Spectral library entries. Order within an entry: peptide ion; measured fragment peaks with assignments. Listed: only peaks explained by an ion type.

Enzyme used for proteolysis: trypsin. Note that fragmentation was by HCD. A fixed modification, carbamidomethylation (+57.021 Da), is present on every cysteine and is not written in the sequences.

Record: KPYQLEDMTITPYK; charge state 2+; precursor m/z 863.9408
147.112 15 y(1)
226.153 11 b(2)
233.128 38 internal PY-CO
261.125 15 internal PY
310.176 19 y(2)
371.206 8 b(3)-H2O
407.228 100 y(3)
508.279 19 y(4)
854.927 28 precursor-H2O++
874.441 12 b(7)
968.490 12 y(8)
1088.504 12 b(9)-H2O
1106.527 11 b(9)
1210.604 13 y(10)
1320.634 15 b(11)
1321.642 15 y(11)-NH3
1501.735 15 y(12)
Match confidence: near certain, 99%

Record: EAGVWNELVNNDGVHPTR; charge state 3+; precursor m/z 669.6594
159.092 53 Imm-W
173.092 15 a(2)
175.120 10 y(1)
183.076 28 b(2)-H2O
201.087 12 b(2)
215.139 7 internal EL-CO
216.098 6 internal NE-CO
240.098 8 b(3)-H2O
243.134 5 internal EL
244.093 22 internal NE
255.643 6 y(4)++
258.108 28 b(3)
301.130 14 internal WN
329.182 21 a(4)
339.168 13 b(4)-H2O
357.177 32 b(4)
373.219 100 y(3)
430.173 18 internal WNE
496.730 6 y(9)-NH3++
505.245 20 y(9)++
510.278 51 y(4)
525.247 18 b(5)-H2O
543.255 9 b(5)
554.779 15 y(10)++
611.321 11 y(11)++
666.368 54 y(6)
675.845 6 y(12)++
724.353 7 y(13)-NH3++
732.861 10 y(13)++
768.326 9 b(7)-H2O
781.396 19 y(7)
817.386 9 y(14)-NH3++
825.905 8 y(14)++
826.402 9 y(14)++ isotope
895.437 19 y(8)
1009.481 68 y(9)
1091.527 5 y(10)-NH3
1094.536 9 b(10)-H2O
1095.515 9 b(10)-NH3
1108.548 39 y(10)
1221.636 12 y(11)
1350.682 9 y(12)
1464.707 5 y(13)
Match confidence: near certain, 99%

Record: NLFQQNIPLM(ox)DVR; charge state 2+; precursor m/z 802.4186
175.119 8 y(1)
200.139 69 a(2)
228.134 38 b(2)
257.126 6 internal QQ
274.188 41 y(2)
276.134 12 internal FQ
325.189 7 internal NIP
375.204 31 b(3)
503.266 8 b(4)
615.317 6 y(10)++
631.324 10 b(5)
682.389 78 y(6)-CH4SO
746.389 100 y(6)
859.469 9 y(7)
973.516 23 y(8)
1084.538 11 y(9)-NH3
1101.571 20 y(9)
1229.623 23 y(10)
Match confidence: near certain, 99%

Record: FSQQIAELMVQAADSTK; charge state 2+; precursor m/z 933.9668
147.112 4 y(1)
201.086 4 internal AE
207.112 5 a(2)
214.154 5 internal QI-CO
216.097 14 internal SQ
228.134 11 internal VQ
235.108 4 b(2)
242.150 5 internal QI
248.160 4 y(2)
257.125 23 internal QQ
314.171 13 internal IAE
335.192 15 y(3)
344.154 23 internal SQQ
345.156 23 b(3)-H2O
363.167 13 b(3)
450.219 19 y(4)
457.239 6 internal SQQI
473.210 4 b(4)-H2O
491.225 36 b(4)
521.258 21 y(5)
576.316 5 a(5)
587.284 11 b(5)-NH3
592.293 32 y(6)
604.309 11 b(5)
702.340 4 y(7)-H2O
703.318 18 y(7)-NH3
720.349 29 y(7)
743.886 4 y(14)-H2O++
804.383 4 b(7)
819.422 35 y(8)
950.462 49 y(9)
1063.542 49 y(10)
1174.577 4 y(11)-H2O
1175.562 4 y(11)-NH3
1192.586 39 y(11)
1245.610 4 y(12)-H2O
1263.622 100 y(12)
1376.702 41 y(13)
1487.747 6 y(14)-NH3
1504.751 12 y(14)
Match confidence: near certain, 99%

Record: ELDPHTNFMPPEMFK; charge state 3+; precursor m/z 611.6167
147.112 7 y(1)
195.112 2 internal PP
215.139 14 a(2)
225.123 8 b(2)-H2O
227.102 11 internal PE
235.117 9 internal PH
294.181 8 y(2)
324.155 9 internal PPE
340.152 3 b(3)-H2O
358.143 8 internal PEM
374.689 20 y(6)++
425.220 9 y(3)
450.211 9 internal PHTN
455.196 10 internal MPPE
554.266 2 y(4)
574.262 9 b(5)-H2O
597.277 20 internal PHTNF
602.268 8 internal PPEMF
651.317 34 y(5)
675.316 6 b(6)-H2O
728.320 5 internal PHTNFM
730.354 8 y(6)-H2O
748.369 100 y(6)
789.352 35 b(7)-H2O
936.419 36 b(8)-H2O
954.428 8 b(8)
Match confidence: near certain, 99%